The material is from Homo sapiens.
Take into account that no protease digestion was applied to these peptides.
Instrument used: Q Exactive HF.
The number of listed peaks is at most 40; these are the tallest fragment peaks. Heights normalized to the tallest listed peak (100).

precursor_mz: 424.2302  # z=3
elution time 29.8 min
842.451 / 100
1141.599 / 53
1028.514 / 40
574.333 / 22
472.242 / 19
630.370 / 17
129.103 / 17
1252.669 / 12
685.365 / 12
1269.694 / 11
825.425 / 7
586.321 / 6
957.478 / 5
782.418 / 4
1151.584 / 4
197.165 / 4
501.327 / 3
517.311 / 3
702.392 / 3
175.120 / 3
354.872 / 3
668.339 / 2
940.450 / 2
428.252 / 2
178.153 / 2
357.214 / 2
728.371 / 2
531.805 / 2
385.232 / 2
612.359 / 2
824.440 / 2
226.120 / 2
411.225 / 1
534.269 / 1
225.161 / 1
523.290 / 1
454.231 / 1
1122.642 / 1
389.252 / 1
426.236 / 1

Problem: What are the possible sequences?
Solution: KEVDPQGQRTI - very high

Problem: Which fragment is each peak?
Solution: b3 at 357.21, y3 at 389.25, b4-H2O at 454.23, b4 at 472.24, y4 at 517.31, y5 at 574.33, y6-NH3 at 685.37, y6 at 702.39, y7-NH3 at 782.42
Probably co-isolated: KLADPDEVARR, charge 3, m/z 423.90; its peaks: y1 at 175.12, b4 at 428.25, y4 at 501.33, y5 at 630.37, y7 at 842.45, y8 at 957.48, y9 at 1028.51, y10 at 1141.60